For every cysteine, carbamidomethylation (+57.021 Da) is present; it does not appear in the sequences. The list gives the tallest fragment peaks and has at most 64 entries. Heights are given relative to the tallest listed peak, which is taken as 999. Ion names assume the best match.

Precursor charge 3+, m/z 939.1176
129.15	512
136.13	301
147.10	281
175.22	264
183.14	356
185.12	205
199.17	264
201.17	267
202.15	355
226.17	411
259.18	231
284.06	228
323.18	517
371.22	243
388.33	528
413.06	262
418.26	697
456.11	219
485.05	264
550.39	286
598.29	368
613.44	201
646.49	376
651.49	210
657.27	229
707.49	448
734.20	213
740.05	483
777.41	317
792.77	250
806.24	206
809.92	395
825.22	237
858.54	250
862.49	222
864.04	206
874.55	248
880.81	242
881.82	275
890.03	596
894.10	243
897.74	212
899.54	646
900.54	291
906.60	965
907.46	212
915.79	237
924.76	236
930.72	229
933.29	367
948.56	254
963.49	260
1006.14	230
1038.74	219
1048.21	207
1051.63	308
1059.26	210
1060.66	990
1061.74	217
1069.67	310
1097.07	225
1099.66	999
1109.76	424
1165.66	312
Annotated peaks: 175.22 -> y1, 418.26 -> y4, 646.49 -> y6, 874.55 -> y8, 1099.66 -> y11, 550.39 -> y11++, 948.56 -> y19++, 1109.76 -> y22++, 202.15 -> b2, 259.18 -> b3, 388.33 -> b4, 598.29 -> b6, 862.49 -> y17-H2O++, 185.12 -> b2-NH3, 371.22 -> b4-NH3, 809.92 -> b17-H3PO4++, 858.54 -> b18-H3PO4++, 1060.66 -> y22-H3PO4++ or y21++, 1165.66 -> y24-H3PO4++ or y23++, 906.60 -> parent-H3PO4+++, 933.29 -> parent-H2O+++
Ranked matches:
1) NSGEPLPPKPGPGS[Phospho]PSHPGALDLDGVSR | 60%
2) NSGEPLPPKPGPGSPS[Phospho]HPGALDLDGVSR | 40%
Too few site-determining ions to place the modification firmly.
Organism: Homo sapiens; Precursor neutral mass: 2814.331 Da

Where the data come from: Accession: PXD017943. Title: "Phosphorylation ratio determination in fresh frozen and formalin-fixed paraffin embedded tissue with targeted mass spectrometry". The origin of the sample is Homo sapiens. Sample conditions: material: formalin-fixed paraffin-embedded brain tissue; clinical group: glioblastoma multiforme. The mass spectrometer used for acquisition was Orbitrap Fusion Lumos. The fragment scans are low resolution (about ±0.5 m/z).